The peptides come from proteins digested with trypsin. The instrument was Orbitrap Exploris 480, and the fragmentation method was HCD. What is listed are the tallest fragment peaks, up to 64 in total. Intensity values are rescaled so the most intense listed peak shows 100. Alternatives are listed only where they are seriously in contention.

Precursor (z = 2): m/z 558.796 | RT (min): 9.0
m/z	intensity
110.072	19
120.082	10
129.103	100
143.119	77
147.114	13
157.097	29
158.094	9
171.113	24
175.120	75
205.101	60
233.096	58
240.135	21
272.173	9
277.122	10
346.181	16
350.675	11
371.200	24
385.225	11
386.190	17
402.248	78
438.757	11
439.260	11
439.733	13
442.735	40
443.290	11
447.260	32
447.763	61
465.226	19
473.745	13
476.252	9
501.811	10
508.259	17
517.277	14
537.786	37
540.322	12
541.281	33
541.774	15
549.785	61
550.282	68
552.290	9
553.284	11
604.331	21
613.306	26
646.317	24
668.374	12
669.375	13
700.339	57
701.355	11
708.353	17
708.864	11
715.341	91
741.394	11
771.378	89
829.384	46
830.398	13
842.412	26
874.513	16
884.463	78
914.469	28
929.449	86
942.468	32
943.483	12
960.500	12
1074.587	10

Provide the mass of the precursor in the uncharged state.
1115.577 Da, found by subtracting 1.00728 from the m/z and multiplying the difference by 2.

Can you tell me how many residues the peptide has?
Residue count: 10.

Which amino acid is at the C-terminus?
Residue: arginine (R).

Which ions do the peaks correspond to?
175.12: y1, 402.25: y3, 517.28: y4, 646.32: y5, 473.75: y8^2, 171.11: b2, 715.34: b7, 829.38: b8, 942.47: b9, 158.09: y1-NH3, 385.23: y3-NH3, 842.41: y7-NH3, 929.45: y8-NH3, 465.23: y8-NH3^2, 240.14: b3-H2O, 143.12: a2, 914.47: a9, 549.79: parent-H2O^2, 550.28: parent-NH3^2

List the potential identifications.
GISGREDNIR
Match probability: 99%
Not ruled out: -

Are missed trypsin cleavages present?
The peptide has 1, after R5.